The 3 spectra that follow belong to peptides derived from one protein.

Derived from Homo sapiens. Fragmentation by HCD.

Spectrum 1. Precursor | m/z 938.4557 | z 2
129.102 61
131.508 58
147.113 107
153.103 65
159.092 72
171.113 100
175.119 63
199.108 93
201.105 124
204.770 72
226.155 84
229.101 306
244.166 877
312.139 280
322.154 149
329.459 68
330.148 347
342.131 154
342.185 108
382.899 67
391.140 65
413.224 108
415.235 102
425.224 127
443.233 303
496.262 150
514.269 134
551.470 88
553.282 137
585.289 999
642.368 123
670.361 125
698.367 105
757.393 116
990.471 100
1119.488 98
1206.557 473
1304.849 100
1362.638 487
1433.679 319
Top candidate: TPMLAGVSEYELPEDPK (0.99)
Ion assignments:
ion	m/z
y1	147.113
y2	244.166
y5	585.289
y6	698.367
y8	990.471
y10	1206.557
y12	1362.638
y13	1433.679
b2	199.108
b3	330.148
b4	443.233
b5	514.269
b7	670.361
b8	757.393
y1-H2O	129.102
y2-H2O	226.155
b3-H2O	312.139
b4-H2O	425.224
b5-H2O	496.262
b6-H2O	553.282
a2	171.113
a4	415.235
a7	642.368
int. PM-CO	201.105
int. PM	229.101
int. PED	342.131
int. PML	342.185
int. PMLA	413.224

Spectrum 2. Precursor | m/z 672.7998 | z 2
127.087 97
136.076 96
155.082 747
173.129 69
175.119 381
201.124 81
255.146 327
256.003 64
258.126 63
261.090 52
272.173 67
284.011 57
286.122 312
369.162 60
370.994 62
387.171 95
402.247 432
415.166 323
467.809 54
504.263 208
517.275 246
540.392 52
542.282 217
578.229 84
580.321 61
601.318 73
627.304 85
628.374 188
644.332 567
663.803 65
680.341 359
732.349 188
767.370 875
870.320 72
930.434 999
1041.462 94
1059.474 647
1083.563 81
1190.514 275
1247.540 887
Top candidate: PGMEYSYDINR (0.99)
Ion assignments:
ion	m/z
y1	175.119
y3	402.247
y4	517.275
y5	680.341
y6	767.370
y7	930.434
y8	1059.474
y9	1190.514
y10	1247.540
b2	155.082
b3	286.122
b4	415.166
b5	578.229
y8-H2O	1041.462
a2	127.087
a3	258.126
a4	387.171
int. ME	261.090
imm. Y	136.076

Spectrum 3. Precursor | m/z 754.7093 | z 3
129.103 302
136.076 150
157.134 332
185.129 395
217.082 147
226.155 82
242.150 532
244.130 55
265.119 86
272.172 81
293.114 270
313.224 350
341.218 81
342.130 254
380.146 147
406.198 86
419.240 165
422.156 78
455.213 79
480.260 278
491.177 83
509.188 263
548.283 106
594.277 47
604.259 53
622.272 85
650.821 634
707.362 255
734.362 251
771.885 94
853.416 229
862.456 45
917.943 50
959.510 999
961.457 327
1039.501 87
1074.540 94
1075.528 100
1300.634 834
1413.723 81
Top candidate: LAGVSEYELPEDPKWEFPR (0.99)
Ion assignments:
ion	m/z
y2	272.172
y3	419.240
y4	548.283
y5	734.362
y6	862.456
y7	959.510
y7^2	480.260
y8	1074.540
y10	1300.634
y10^2	650.821
y11	1413.723
y11^2	707.362
y12^2	771.885
y13^2	853.416
y14^2	917.943
y15^2	961.457
y17^2	1039.501
b2	185.129
b3	242.150
b4	341.218
a2	157.134
a4	313.224
int. SE	217.082
int. PK	226.155
int. GVS	244.130
int. EY-CO	265.119
int. EY	293.114
int. PED	342.130
int. SEY	380.146
int. YEL	406.198
int. EYE	422.156
int. LPED	455.213
int. SEYE	509.188
imm. Y	136.076

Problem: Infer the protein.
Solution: Fibroblast growth factor receptor 2 (FGFR2, P21802).

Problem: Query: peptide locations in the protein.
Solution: TPMLAGVSEYELPEDPK (457-473), LAGVSEYELPEDPKWEFPR (460-478), PGMEYSYDINR (582-592).

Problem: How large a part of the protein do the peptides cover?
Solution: Of 821 residues, they cover 33 (4%).